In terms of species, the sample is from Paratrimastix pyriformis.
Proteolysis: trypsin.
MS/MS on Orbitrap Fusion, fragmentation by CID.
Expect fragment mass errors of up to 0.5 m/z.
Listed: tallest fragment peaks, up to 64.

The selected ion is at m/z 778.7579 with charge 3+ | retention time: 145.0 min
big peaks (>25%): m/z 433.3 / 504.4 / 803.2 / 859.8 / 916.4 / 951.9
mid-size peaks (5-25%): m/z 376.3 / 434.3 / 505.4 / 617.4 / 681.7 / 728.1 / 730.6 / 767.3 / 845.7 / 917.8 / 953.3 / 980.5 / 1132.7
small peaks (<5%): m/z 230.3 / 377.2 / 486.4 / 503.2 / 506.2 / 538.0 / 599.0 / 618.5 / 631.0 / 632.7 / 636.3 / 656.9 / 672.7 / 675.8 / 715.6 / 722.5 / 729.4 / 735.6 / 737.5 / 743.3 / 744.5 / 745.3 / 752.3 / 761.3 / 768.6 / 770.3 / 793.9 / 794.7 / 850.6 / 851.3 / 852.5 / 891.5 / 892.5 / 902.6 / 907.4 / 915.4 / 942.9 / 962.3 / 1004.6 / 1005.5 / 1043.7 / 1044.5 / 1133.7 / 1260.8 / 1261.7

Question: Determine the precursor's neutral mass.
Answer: 2333.252 Da, i.e. (m/z − 1.00728) × 3.

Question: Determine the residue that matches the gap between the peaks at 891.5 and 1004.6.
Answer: The step is 113.1; leucine or isoleucine (L/I) has residue mass 113.1 and matches it.

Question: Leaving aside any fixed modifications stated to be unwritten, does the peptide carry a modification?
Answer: Yes, as follows: a TMT 6/10/11-plex tag on the N-terminus and a TMT 6/10/11-plex tag on K16.

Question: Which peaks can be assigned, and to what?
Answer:
b13^2	916.4
b14^2	951.9
b12^2	859.8
y2	433.3
y3	504.4
b11^2	803.2
y2 isotope	434.3
y4	617.4
b15^2	980.5
y3 isotope	505.4
y1	376.3
y6	845.7
y5	730.6
b7	1132.7
y4 isotope	618.5
y8^2	538.0
b5	891.5
b7 isotope	1133.7
b6	1004.6
b8	1260.8
b12-H2O^2	850.6
y3-H2O	486.4
b11-H2O^2	793.9
b6 isotope	1005.5
b5 isotope	892.5
y1 isotope	377.2

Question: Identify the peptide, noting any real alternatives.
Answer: [+229.1629]-MYGFYLQQTQDLIAGK[+229.1629] (prob. 0.99)

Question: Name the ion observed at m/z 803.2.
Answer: The signal at m/z 803.2 corresponds to b11^2, namely the first 11 residues (MYGFYLQQTQD), charge 2+.

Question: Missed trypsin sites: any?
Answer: It has none.